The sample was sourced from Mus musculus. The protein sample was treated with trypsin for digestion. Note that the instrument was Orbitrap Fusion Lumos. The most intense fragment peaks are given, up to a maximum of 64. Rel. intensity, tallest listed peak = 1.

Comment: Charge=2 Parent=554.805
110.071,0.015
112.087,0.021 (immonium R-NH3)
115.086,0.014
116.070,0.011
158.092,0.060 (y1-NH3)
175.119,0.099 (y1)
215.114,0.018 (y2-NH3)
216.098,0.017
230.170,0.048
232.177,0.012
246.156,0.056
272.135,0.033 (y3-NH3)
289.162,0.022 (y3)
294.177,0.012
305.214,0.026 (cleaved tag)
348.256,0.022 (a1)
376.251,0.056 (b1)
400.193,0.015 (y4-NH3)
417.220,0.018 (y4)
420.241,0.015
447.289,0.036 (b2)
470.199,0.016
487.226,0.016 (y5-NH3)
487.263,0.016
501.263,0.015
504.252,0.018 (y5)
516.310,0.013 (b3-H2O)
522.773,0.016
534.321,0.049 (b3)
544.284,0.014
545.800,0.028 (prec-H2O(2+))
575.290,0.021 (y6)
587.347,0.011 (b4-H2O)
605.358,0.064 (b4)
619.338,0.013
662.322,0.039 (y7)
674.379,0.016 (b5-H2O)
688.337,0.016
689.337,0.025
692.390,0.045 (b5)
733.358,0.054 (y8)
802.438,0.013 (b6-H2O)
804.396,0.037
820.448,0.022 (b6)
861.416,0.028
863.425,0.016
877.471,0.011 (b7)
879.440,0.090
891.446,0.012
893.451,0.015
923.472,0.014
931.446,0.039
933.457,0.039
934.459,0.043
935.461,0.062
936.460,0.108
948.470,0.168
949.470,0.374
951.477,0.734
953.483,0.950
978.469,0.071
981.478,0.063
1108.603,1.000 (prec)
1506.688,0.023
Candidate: [TMTpro]-AASASQGGR [99%]
PTMs: a TMTpro tag on the N-terminus
Chemical formula: C38[13C]7H78N14[15N]2O16
Matched intensity: 36%
Order taken from the database: none